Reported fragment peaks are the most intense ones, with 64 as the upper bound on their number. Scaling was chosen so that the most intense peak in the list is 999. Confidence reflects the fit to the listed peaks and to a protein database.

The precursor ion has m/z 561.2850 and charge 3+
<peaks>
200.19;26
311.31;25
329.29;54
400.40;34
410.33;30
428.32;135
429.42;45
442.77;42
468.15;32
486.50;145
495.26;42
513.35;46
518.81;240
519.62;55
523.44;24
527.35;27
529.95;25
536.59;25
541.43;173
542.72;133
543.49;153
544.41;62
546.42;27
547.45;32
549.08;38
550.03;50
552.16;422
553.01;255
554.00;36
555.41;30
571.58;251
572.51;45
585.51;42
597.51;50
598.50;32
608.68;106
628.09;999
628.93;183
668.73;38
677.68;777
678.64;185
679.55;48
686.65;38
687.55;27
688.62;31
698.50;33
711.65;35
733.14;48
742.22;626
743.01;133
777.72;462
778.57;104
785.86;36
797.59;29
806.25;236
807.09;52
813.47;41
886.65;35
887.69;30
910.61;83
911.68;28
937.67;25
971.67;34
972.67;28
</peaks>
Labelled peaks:
mz,ion
597.51,y5
698.50,y6 +T
813.47,y7 +D
971.67,y9 +SA
486.50,y9(2+)
542.72,y10(2+) +I
571.58,y11(2+) +G
628.09,y12(2+) +I
677.68,y13(2+) +V
742.22,y14(2+) +E
777.72,y15(2+) +A
518.81,y15(3+)
806.25,y16(2+) +G
200.19,b3 +AGA
329.29,b4 +E
428.32,b5 +V
541.43,b6 +I
711.65,b8 +GI
311.31,b4-H2O
410.33,b5-H2O
523.44,b6-H2O
429.42,b5+i
Hits:
1) AGAEVIGISADTPESHK [99%]
Molecular formula: C71H116N20O27 | Theoretical neutral mass: 1680.8319 Da | Mass error: +0.8 ppm | Protein's organism: Selaginella moellendorffii | Residues the ladder does not order: S9-A10, P13-K17

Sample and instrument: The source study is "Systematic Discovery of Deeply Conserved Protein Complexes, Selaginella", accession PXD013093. Species of origin: Selaginella moellendorffii. Sample details: run type: fraction series; material: green tissue; extract: native protein extract, size exclusion chromatography; fraction: SEC fraction 05. Enzyme: trypsin. MS used: Orbitrap Fusion Lumos. The fragment scans are low resolution (about ±0.5 m/z).